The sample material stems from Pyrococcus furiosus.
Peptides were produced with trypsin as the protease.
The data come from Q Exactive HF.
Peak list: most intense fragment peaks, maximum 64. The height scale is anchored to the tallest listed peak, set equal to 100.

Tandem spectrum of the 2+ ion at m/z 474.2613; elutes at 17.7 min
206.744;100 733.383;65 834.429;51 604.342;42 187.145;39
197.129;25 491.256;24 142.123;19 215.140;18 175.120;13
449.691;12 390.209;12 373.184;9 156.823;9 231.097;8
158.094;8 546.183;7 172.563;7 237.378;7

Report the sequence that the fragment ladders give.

At charge 2+, a precursor m/z of 474.2613 gives a neutral mass of 946.508 Da.

y ions read from the C-terminal end; the starting point is water plus a proton (19.018):
y1 175.120: +156.102 = R
y3 390.209: +215.089 = a gap consistent with N + T, or Q + S
y4 491.256: +101.047 = T
y5 604.342: +113.086 = L/I
y6 733.383: +129.041 = E
y7 834.429: +101.046 = T
Beyond the last y ion, up to the whole peptide (MH+): 113.09 = L/I

These singly charged ions give only part of the sequence: LTELT[215.089]R. Read L as L or I.

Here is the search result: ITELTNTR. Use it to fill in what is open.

The gap of 215.089 is NT, calculated 215.091.
The whole peptide comes to 946.508 Da, against 946.508 measured.

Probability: 0.99
What each peak is: y_1 at 175.120 | y_3 at 390.209 | y_4 at 491.256 | y_5 at 604.342 | y_6 at 733.383 | y_7 at 834.429 | b_2 at 215.140 | y_1-17 at 158.094 | y_3-17 at 373.184 | b_2-18 at 197.129 | a_2 at 187.145 | int. TE at 231.097